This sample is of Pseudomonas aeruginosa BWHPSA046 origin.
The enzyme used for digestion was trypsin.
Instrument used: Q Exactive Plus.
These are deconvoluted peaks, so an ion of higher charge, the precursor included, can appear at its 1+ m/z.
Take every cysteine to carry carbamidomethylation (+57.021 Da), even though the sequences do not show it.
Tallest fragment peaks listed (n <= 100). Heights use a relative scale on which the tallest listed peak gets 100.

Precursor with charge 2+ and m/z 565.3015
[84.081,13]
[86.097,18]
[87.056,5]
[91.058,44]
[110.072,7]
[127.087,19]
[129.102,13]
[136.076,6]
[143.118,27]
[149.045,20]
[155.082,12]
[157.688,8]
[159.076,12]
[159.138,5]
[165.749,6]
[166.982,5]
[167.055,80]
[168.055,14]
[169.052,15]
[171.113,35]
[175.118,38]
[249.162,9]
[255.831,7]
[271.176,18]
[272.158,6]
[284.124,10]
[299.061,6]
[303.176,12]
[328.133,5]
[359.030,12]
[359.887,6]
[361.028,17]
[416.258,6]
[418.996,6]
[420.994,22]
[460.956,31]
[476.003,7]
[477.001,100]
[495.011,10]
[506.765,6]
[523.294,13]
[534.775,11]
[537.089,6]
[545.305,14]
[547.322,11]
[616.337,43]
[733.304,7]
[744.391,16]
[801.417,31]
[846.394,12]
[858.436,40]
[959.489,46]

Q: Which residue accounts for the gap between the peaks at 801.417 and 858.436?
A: Taking the difference yields 57.019, in agreement with glycine (G), residue mass 57.021.

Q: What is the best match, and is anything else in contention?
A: VATGGQAELQR
Reliability: almost certain

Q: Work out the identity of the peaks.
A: y1 at 175.118 | y2 at 303.176 | y3 at 416.258 | y4 at 545.305 | y5 at 616.337 | y6 at 744.391 | y7 at 801.417 | y8 at 858.436 | y9 at 959.489 | b2 at 171.113 | b3 at 272.158 | y10-18^2+ at 506.765 | a2 at 143.118 | immonium L/I at 86.097

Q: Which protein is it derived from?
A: Erythronate-4-phosphate dehydrogenase (pdxB, Q9I3W9), residues 360 to 370.